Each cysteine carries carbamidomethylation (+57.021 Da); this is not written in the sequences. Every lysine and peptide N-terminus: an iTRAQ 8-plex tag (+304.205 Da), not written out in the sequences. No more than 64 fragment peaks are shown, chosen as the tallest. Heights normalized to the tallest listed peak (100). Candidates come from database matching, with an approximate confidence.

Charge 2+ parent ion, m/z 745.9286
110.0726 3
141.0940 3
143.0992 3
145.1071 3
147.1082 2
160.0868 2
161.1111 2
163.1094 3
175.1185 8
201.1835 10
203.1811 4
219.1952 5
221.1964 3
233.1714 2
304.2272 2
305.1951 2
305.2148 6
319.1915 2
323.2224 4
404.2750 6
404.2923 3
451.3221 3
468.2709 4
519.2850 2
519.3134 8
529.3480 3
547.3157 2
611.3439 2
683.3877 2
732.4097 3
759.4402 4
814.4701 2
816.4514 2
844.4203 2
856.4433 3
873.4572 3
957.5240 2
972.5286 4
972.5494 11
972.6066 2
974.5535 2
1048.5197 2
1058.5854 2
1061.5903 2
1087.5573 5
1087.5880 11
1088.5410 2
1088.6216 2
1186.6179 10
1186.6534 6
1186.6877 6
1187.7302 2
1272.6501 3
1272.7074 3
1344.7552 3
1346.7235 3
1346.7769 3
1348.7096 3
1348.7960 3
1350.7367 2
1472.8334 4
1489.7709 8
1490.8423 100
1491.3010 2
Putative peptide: VDVNTEVGVVR (secure)
Modified residues: only the fixed ones; Molecular formula: C57[13C]7H111N18[15N]O21; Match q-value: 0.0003; Residues the ladder does not order: V3-N4, T5-E6, G8-V10
Labelled peaks:
- 175.1185: y1
- 305.2148: whole tag
- 404.2750: b1
- 519.3134: b2
- 529.3480: y5
- 732.4097: b4
- 759.4402: y7
- 816.4514: b5-NH3
- 856.4433: y8-NH3
- 972.5494: y9
- 1061.5903: b7
- 1087.5880: y10

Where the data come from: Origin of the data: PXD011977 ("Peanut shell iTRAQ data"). Taxonomy: Arachis hypogaea. Experimental condition: run type: fraction series; material: shell; extract: high-pH reversed-phase peptide fraction; itraq channels: mixed treatment conditions. enzyme=trypsin. Spectra were acquired on TripleTOF 5600.